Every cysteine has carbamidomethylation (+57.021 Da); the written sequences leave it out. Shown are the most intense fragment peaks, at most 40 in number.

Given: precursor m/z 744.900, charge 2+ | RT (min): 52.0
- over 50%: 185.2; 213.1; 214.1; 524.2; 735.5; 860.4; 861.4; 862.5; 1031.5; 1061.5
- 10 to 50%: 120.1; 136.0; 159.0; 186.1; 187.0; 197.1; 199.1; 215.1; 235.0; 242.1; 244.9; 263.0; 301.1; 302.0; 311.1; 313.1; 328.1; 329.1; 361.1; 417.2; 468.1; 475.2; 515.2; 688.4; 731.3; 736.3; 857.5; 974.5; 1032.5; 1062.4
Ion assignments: a2 (214.1); y5 (524.2); y10 (1061.5); precursor-H2O^2+ (735.5); immonium F (120.1); immonium Y (136.0); b5-NH3 (468.1); y8 (857.5); b2 (242.1); b3-H2O (311.1); a3 (301.1); y3 (313.1)
Proposed sequence: QISVGFIGYPNTGK(+8) (almost certain)
Modifications: a heavy SILAC label on K14
Calculated monoisotopic mass: 1487.7864 Da
Matched intensity: 31%
From protein: Nucleolar GTP-binding protein 2 (NOG2, P53742)
Organism: Saccharomyces cerevisiae

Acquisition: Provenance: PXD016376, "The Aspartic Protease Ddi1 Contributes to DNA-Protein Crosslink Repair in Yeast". The biological material was derived from Saccharomyces cerevisiae. Sample conditions: material: chromatin fraction. The sample was digested using trypsin. Tandem mass spectra were obtained on Orbitrap Fusion by means of HCD fragmentation. Fragment m/z values are accurate only to about 0.5.